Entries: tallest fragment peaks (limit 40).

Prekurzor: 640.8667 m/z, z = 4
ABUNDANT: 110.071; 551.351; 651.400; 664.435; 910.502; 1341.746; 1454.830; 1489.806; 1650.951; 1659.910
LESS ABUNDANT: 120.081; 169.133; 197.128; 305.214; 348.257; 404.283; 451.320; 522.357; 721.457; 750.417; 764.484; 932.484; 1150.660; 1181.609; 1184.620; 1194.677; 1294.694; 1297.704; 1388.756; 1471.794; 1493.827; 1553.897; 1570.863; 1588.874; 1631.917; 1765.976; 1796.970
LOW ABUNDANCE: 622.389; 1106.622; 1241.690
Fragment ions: none made
First choice: no reliable match
Precursor neutral mass: 2559.438 Da

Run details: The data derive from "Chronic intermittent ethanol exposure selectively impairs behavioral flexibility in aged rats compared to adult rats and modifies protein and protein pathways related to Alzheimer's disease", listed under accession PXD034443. Organism(s): Rattus norvegicus. Experimental condition: material: hippocampus; time: aged (70 weeks old at start); tmt mix: ethanol gavage and water gavage rats; fraction: 21. Proteolysis was carried out with trypsin. Instrument | Q Exactive HF.